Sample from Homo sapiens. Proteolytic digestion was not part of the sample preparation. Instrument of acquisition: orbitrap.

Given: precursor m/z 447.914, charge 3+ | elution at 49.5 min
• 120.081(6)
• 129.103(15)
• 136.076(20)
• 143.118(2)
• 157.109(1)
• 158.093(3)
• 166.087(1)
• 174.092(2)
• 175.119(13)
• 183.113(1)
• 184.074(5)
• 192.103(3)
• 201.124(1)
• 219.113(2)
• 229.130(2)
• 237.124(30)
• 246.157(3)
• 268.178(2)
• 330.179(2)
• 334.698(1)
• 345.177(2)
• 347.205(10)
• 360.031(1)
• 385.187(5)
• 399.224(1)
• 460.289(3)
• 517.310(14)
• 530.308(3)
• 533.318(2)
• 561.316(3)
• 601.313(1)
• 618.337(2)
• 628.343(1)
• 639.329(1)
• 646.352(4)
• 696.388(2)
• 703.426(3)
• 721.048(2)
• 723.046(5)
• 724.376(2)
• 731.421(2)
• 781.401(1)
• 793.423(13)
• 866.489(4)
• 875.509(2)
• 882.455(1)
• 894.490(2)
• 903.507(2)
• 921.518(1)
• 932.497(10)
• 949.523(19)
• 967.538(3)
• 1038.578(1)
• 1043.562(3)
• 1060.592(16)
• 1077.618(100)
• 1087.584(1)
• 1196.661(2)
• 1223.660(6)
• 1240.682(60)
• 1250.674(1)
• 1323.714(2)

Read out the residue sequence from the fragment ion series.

A precursor at m/z 447.914 with charge 3+ means a neutral mass of 1340.720 Da.

y series (read from the C-terminus; start 19.018, water plus a proton):
y1 175.119: +156.101 = R
y2 246.157: +71.038 = A
y3 347.205: +101.048 = T
y4 460.289: +113.084 = L/I
y5 517.310: +57.021 = G
y6 646.352: +129.042 = E
y7 793.423: +147.071 = F
y8 949.523: +156.100 = R
y9 1077.618: +128.095 = K
y10 1240.682: +163.064 = Y
From the final y ion to the full peptide (MH+): 101.05 = T

b ladder, starting at 1.007 for a proton, read from the N-terminus:
b? 696.388: +695.381 = a gap that this step does not resolve
b? 882.455: +186.067 = a gap that may be W, or A + D, or E + G (this step gives no order)

The matching sequence is TYKRFEGLTAR, which has a calculated mass of 1340.720 Da. Caveat: nothing in these steps tells L from I.

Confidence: 99%
Matched peaks:
mz,ion
175.119,y1
246.157,y2
347.205,y3
460.289,y4
517.310,y5
646.352,y6
793.423,y7
949.523,y8
1077.618,y9
1240.682,y10
696.388,b5
882.455,b7
157.109,y1-H2O
158.093,y1-NH3
229.130,y2-NH3
330.179,y3-NH3
628.343,y6-H2O
932.497,y8-NH3
1060.592,y9-NH3
530.308,y9-H2O^2
1223.660,y10-NH3
237.124,a2
561.316,KRFE internal
120.081,immonium F
136.076,immonium Y